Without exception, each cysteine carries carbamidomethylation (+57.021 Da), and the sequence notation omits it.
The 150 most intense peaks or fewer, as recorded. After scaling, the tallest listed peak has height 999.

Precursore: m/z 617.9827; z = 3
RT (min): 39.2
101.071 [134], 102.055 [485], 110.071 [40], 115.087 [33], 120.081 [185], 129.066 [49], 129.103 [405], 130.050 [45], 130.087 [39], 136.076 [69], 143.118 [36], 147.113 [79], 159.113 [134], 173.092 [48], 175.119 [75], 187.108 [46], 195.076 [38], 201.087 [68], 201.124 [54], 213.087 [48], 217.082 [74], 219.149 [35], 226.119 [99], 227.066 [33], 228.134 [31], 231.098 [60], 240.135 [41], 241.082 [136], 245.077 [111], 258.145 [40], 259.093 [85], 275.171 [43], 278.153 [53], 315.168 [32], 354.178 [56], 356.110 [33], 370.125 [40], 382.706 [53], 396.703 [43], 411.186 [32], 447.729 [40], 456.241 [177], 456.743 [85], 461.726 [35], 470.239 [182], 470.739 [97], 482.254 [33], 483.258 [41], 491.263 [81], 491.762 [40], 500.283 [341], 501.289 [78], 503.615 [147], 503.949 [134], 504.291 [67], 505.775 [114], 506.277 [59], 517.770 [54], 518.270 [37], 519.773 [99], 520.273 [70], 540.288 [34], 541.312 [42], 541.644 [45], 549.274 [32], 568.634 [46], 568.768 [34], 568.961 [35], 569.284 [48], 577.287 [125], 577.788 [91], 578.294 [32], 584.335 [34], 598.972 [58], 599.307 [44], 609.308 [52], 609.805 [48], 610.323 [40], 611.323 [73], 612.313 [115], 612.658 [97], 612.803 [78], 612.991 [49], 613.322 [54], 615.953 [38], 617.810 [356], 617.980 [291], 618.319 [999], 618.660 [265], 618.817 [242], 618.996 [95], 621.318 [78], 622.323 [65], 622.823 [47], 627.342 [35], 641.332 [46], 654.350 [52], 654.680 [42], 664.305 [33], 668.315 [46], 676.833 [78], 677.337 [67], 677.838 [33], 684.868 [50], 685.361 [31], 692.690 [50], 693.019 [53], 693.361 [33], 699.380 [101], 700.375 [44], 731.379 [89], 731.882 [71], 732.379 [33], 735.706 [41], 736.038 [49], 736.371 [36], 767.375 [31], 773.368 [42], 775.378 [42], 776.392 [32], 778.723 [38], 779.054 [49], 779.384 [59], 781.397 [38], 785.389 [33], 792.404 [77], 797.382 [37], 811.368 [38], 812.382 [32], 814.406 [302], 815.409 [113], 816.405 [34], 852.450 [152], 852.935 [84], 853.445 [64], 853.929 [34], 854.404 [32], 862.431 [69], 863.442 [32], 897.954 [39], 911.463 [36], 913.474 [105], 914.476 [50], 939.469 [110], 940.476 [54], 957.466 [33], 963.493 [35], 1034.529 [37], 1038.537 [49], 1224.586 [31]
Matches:
  KQRESYFVDAQPQQK 0.99
Modified residues: none | Molecular formula: C81H126N24O26 | Monoisotopic mass: 1850.9275 Da | Error: -0.7 ppm | Intensity explained: 39% | Bond coverage: 10 of 14 | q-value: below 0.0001 | Observed mass: 1850.926 Da | Residues whose order the peaks leave open: Q2-S5, P12-Q13
Peak labels:
101.071 imm(Q)
102.055 imm(E)
120.081 b_2-H2O^2+
129.103 y_1-H2O
130.087 y_1-NH3
136.076 imm(Y)
147.113 y_1
240.135 b_2-NH3
258.145 y_2-NH3
275.171 y_2
315.168 b_5^2+
354.178 int. QPQ
396.703 b_6^2+
461.726 b_7-NH3^2+
470.239 b_7^2+
470.739 b_7^2+ 13C
483.258 y_4-NH3
500.283 y_4
501.289 y_4 13C
519.773 b_8^2+
520.273 b_8^2+ 13C
568.768 b_9-NH3^2+
577.287 b_9^2+
577.788 b_9^2+ 13C
578.294 b_9^2+ 13C2
611.323 b_5-H2O
612.313 y_10^2+
612.803 b_10^2+
617.980 precursor^3+
668.315 b_11-NH3^2+
676.833 b_11^2+
677.337 b_11^2+ 13C
677.838 b_11^2+ 13C2
699.380 y_6
775.378 b_6-NH3
792.404 b_6
797.382 y_7-NH3
814.406 y_7
815.409 y_7 13C
862.431 y_14^2+
913.474 y_8
914.476 y_8 13C
939.469 b_7
940.476 b_7 13C
1038.537 b_8

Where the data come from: Conditions of this sample: material: tempeh; extract: SDS lysate, S-Trap tryptic peptides. Proteolytic enzyme: trypsin. Tandem mass spectra were obtained on Orbitrap Exploris 480 by means of HCD fragmentation.